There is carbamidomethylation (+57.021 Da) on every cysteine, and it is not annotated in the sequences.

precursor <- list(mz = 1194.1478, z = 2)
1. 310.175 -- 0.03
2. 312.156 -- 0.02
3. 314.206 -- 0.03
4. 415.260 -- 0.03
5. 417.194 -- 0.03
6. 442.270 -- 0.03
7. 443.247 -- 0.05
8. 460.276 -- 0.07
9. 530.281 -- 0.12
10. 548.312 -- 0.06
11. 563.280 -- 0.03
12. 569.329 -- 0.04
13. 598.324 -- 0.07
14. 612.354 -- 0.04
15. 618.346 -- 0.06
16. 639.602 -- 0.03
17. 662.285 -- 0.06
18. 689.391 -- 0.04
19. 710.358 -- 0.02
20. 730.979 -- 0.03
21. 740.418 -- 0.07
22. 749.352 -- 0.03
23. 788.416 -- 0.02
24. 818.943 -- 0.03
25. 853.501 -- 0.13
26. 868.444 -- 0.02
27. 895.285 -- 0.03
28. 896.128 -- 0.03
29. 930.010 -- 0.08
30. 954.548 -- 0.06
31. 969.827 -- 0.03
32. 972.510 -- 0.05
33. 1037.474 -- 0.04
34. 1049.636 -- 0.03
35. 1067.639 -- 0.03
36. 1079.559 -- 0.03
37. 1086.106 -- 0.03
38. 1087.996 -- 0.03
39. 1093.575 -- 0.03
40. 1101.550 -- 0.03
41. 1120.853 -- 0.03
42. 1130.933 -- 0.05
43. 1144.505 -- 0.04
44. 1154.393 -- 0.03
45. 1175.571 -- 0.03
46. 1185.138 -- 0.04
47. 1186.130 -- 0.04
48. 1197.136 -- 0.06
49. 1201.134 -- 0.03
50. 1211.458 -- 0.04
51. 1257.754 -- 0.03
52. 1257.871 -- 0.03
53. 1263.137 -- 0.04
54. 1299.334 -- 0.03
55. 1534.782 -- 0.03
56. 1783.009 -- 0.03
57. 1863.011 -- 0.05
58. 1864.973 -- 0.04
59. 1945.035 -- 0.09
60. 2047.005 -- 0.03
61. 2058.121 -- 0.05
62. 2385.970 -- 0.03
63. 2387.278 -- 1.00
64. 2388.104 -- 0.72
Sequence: SELLSPLLTLGQYPWAASLAEK (confidence 0.99)
PTMs: none; Elemental formula: C111H175N25O33; Monoisotopic mass: 2386.2784 Da; Backbone bonds with an ion: 11 of 21; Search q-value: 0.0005; Neutral mass: 2386.281 Da
Peak labels: 312.156 [b3-H2O], 314.206 [int LLS], 442.270 [y4-H2O], 443.247 [b4], 460.276 [y4], 530.281 [b5], 618.346 [y6], 740.418 [b7], 853.501 [b8], 954.548 [b9], 972.510 [y9], 1067.639 [b10], 1086.106 [y20 2+], 1185.138 [prec-H2O 2+], 1534.782 [y14], 1945.035 [y18], 2058.121 [y19], 2387.278 [prec]

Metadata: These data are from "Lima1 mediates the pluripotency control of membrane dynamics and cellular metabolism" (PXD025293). The sample material stems from Mus musculus. The sample: treatment: proximity-dependent biotinylation of Lima1 interactors; extract: anti-biotin antibody enrichment of biotinylated peptides. Enzyme used for proteolysis: trypsin. These spectra were measured on timsTOF Pro. Where isotope peaks gave a fragment's charge, it was converted to its singly charged m/z.